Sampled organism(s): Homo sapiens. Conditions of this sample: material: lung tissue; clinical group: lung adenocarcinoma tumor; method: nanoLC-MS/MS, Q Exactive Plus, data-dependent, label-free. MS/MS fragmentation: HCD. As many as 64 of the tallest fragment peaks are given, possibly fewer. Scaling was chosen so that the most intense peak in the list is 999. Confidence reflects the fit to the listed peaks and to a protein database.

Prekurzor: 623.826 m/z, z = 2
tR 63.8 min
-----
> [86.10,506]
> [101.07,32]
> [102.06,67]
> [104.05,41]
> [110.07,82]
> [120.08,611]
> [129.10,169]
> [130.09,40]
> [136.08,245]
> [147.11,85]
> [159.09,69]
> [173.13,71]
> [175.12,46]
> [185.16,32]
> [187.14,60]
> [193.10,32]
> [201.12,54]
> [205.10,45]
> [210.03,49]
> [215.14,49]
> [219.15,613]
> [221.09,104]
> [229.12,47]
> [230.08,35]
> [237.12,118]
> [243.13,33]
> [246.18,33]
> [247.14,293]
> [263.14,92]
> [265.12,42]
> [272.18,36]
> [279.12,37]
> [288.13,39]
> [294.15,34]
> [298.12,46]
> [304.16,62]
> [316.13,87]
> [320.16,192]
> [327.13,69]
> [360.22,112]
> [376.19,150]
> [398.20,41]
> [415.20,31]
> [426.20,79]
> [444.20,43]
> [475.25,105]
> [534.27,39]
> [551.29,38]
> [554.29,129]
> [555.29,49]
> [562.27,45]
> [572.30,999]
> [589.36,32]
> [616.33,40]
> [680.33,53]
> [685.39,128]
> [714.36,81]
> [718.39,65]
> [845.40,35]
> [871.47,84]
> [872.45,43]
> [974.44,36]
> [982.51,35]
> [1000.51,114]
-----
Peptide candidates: {"FVEWIPN[Deamidated]NVK": "confident"}
Mods: deamidation on N7
Calculated monoisotopic mass: 1245.6394 Da
Matched intensity: 68%
Neutral mass: 1245.637 Da
Residues the ladder does not order: F1-V2
Assignments:
mz,ion
147.11,y1
246.18,y2
360.22,y3
475.25,y4
572.30,y5
685.39,y6
871.47,y7
1000.51,y8
247.14,b2
376.19,b3
562.27,b4
129.10,y1-H2O
130.09,y1-NH3
982.51,y8-H2O
219.15,a2
534.27,a4
201.12,VE-CO internal
229.12,VE internal
230.08,N[Deamidated]N internal
288.13,EW-CO internal
298.12,EW-H2O internal
316.13,EW internal
327.13,PN[Deamidated]N internal
415.20,VEW internal
426.20,PN[Deamidated]NV internal
86.10,imm L/I
102.06,imm E
120.08,imm F
159.09,imm W